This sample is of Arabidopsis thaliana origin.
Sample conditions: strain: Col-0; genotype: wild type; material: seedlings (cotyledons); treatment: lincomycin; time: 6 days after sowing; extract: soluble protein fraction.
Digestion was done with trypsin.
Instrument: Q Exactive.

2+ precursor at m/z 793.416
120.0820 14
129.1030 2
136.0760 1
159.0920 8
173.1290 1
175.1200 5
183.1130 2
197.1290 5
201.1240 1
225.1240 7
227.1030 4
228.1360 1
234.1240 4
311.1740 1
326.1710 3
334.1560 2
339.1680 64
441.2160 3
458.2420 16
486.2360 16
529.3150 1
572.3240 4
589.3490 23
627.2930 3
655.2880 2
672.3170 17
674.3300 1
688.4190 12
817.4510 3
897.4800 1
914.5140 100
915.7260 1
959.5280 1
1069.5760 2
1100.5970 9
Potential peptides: {"[Gln->pyro-Glu]-QLNFWPEVPLGFR": 0.99}
PTMs: cyclisation to pyroglutamate on the N-terminus | Monoisotopic mass: 1584.8089 Da | Share of listed intensity explained: 92% | Backbone bonds with an ion: 7 of 12 | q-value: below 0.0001 | Observed mass: 1584.817 Da
Fragment ions:
  120.0820 imm F
  159.0920 imm W
  175.1200 y1
  197.1290 a2
  225.1240 b2
  227.1030 int. PE
  228.1360 int. LN
  311.1740 a3
  326.1710 int. PEV
  334.1560 int. FW
  339.1680 b3
  458.2420 a4
  486.2360 b4
  572.3240 y5-NH3
  589.3490 y5
  655.2880 b5-NH3
  672.3170 b5
  688.4190 y6
  897.4800 y8-NH3
  914.5140 y8
  1100.5970 y9